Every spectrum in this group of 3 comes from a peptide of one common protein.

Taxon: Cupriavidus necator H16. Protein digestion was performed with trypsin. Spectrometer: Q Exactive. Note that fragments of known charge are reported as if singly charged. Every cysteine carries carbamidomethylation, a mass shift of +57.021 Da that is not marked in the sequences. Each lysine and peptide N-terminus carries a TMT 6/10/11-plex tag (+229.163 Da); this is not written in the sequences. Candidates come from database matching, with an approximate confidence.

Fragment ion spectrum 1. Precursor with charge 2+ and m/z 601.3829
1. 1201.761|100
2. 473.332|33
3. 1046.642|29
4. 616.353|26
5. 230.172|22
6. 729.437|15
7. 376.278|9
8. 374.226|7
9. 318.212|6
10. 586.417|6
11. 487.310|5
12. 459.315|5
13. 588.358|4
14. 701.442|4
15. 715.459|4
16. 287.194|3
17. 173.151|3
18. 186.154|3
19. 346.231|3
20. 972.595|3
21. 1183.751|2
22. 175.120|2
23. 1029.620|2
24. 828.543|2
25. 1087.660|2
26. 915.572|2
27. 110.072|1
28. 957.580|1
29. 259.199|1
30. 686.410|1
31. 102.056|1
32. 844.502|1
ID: GSIELPK (confident, 99%)
Assignments: 102.056 -> imm E, 230.172 -> cleaved tag, 259.199 -> a1, 287.194 -> b1, 346.231 -> a2, 374.226 -> b2, 376.278 -> y1, 459.315 -> a3, 473.332 -> y2, 487.310 -> b3, 586.417 -> y3, 588.358 -> a4, 616.353 -> b4, 701.442 -> a5, 715.459 -> y4, 729.437 -> b5, 828.543 -> y5, 915.572 -> y6, 1201.761 -> p

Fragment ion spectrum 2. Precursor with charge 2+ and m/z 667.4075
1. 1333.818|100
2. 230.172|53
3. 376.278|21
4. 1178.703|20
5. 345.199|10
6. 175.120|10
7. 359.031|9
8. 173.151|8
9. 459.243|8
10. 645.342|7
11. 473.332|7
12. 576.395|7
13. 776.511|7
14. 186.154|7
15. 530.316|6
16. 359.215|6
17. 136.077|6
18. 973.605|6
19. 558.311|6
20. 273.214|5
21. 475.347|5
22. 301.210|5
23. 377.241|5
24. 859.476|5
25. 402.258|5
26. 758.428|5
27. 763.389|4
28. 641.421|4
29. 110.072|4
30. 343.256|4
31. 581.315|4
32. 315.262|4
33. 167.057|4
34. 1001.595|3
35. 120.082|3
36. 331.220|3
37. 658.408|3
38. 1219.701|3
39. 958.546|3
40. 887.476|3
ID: DNVSITVK (confident, 99%)
Assignments: 230.172 -> cleaved tag, 345.199 -> b1, 376.278 -> y1, 459.243 -> b2, 475.347 -> y2, 530.316 -> a3, 558.311 -> b3, 576.395 -> y3, 645.342 -> b4, 658.408 -> p-H2O^2+, 758.428 -> b5, 776.511 -> y5, 859.476 -> b6, 958.546 -> b7, 1333.818 -> p

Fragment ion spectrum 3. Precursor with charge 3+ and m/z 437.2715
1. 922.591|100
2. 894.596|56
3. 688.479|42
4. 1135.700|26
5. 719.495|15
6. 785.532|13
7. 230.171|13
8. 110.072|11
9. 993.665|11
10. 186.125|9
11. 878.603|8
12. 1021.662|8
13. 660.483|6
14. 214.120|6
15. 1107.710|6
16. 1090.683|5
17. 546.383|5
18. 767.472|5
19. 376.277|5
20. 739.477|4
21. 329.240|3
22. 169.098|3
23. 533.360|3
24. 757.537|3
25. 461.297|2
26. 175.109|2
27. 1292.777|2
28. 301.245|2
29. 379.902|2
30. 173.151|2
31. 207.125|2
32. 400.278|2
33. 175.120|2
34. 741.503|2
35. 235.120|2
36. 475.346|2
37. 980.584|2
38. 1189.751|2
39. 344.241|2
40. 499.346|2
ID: TKPHVNVG (fairly confident, 90%)
Assignments: 110.072 -> imm H, 175.109 -> y2, 186.125 -> VN-CO internal, 207.125 -> PH-CO internal, 214.120 -> VN internal, 230.171 -> cleaved tag, 235.120 -> PH internal, 660.483 -> a2, 688.479 -> b2, 757.537 -> a3, 785.532 -> b3, 894.596 -> a4, 922.591 -> b4, 993.665 -> a5, 1021.662 -> b5, 1107.710 -> a6, 1135.700 -> b6

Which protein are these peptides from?
Elongation factor Tu (tuf1, Q0K5Z9).

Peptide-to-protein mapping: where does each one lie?
TKPHVNVG (9-16), GSIELPK (342-348), DNVSITVK (357-364).

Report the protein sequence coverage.
6% of the protein: 23 of 396 residues.